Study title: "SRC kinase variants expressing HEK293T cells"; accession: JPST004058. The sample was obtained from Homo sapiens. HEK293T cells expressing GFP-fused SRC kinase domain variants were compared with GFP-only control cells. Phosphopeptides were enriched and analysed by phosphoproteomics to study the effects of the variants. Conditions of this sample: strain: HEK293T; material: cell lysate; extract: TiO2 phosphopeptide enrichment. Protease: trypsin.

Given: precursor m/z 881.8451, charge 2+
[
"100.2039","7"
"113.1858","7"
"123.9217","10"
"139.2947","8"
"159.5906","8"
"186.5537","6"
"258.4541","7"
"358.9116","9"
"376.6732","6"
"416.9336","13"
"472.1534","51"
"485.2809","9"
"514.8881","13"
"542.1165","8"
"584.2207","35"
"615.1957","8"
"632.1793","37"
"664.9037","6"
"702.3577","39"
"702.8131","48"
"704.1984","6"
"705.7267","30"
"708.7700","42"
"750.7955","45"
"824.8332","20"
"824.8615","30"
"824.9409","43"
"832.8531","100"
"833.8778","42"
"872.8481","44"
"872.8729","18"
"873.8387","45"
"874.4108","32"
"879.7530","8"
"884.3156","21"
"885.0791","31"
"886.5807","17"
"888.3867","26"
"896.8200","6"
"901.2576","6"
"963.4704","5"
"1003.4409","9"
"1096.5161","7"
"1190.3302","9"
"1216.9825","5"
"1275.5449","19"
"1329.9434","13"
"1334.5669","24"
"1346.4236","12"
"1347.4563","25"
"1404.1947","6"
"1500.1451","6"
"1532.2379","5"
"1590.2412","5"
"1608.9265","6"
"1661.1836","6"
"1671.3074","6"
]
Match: DY[Phospho]IC[Carbamidomethyl]KDDY[Phospho]IELR 0.90
Elemental formula: C70H109N17O30P2S | Monoisotopic mass: 1761.6722 Da | Intensity explained: 29% | Neutral mass: 1761.676 Da | Order not shown by the fragments: D1-Y2, K5-D6, D7-I9, E10-R12
Peak annotations: b3 (472.1534), b4 (632.1793), y10 2+ (702.8131), parent-H3PO4 2+ (832.8531), parent-H2O 2+ (872.8481), y6 (888.3867), b9 (1346.4236)